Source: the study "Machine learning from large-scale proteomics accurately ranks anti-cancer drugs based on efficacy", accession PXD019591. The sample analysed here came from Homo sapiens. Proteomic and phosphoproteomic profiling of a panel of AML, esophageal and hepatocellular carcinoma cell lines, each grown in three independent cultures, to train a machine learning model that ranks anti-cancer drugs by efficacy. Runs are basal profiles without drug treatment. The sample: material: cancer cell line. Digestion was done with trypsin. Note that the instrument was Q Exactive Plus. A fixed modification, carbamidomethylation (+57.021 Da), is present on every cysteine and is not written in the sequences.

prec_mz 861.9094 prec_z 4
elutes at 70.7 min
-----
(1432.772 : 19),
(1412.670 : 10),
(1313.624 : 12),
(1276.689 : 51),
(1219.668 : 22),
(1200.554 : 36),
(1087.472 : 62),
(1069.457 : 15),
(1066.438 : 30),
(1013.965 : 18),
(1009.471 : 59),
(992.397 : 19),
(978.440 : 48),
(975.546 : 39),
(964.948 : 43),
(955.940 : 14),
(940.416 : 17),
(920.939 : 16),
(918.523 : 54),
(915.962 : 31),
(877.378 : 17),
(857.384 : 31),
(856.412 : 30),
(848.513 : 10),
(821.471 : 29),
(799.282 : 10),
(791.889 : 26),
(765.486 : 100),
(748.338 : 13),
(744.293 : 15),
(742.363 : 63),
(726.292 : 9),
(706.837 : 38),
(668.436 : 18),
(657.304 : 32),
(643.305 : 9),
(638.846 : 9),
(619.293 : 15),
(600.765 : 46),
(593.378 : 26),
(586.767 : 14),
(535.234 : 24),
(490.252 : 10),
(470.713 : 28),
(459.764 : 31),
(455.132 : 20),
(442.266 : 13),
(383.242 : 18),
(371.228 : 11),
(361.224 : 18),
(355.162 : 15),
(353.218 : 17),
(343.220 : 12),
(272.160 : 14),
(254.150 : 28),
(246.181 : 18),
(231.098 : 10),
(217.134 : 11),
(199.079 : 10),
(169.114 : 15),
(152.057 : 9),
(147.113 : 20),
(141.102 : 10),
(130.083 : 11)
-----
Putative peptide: APPCSGSSITEIINPNY(ph)MGVGPFGPPMPLHVK
How sure: 0.98
Modified residues: phosphorylation on Y17 | Monoisotopic mass: 3443.6117 Da | Share of listed intensity explained: 41% | Bond coverage: 15 of 31 | Observed mass: 3443.608 Da
Assigned peaks: 141.102 [a2]; 147.113 [y1]; 246.181 [y2]; 254.150 [internal-VGP]; 383.242 [y3]; 455.132 [internal-PNY(ph)]; 459.764 [y8^2]; 593.378 [y5]; 638.846 [y12^2]; 726.292 [b8-H2O]; 744.293 [b8]; 821.471 [y7]; 857.384 [b9]; 918.523 [y8]; 940.416 [b10-H2O]; 975.546 [y9]; 1009.471 [y18^2]; 1069.457 [b11-H2O]; 1087.472 [b11]; 1200.554 [b12]; 1219.668 [y11]; 1276.689 [y12]; 1432.772 [y14]